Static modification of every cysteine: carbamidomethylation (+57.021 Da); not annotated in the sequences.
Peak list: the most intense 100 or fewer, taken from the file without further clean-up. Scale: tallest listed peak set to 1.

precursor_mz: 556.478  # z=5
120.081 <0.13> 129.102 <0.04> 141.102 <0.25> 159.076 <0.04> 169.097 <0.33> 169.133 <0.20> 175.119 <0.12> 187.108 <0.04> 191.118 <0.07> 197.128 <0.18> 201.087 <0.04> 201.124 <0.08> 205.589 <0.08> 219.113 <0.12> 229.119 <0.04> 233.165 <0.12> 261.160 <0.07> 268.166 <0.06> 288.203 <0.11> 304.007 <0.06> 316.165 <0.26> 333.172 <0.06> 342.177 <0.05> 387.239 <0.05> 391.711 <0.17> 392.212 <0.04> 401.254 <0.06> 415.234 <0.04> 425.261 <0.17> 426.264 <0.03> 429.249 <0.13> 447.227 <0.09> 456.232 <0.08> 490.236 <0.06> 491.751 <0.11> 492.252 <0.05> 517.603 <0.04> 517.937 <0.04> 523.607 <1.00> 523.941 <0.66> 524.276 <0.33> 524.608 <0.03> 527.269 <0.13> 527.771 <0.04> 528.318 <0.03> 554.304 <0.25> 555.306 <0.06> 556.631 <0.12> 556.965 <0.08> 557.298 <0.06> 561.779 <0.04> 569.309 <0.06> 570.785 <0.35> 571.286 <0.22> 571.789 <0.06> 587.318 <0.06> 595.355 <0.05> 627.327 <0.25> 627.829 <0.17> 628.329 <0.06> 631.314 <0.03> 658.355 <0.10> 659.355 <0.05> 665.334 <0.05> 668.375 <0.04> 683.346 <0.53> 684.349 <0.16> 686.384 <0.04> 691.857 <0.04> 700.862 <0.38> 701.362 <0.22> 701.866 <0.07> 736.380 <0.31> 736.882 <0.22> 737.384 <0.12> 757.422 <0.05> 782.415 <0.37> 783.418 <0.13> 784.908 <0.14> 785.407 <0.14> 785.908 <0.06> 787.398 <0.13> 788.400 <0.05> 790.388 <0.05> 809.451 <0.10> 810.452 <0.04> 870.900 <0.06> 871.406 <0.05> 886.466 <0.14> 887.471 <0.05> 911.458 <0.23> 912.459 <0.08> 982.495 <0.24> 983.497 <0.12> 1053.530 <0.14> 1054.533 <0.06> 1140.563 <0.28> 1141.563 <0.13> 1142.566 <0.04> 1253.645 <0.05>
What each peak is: no assignments
ID: unidentified
Observed mass: 2777.354 Da

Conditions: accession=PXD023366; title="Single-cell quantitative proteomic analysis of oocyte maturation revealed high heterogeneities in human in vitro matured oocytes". The sample was taken from Homo sapiens. Conditions of this sample: material: oocyte (single cell); time: metaphase II; treatment: in vitro maturation. The proteins were cleaved with trypsin. Peptides were fragmented with HCD and the spectra were recorded on Q Exactive HF.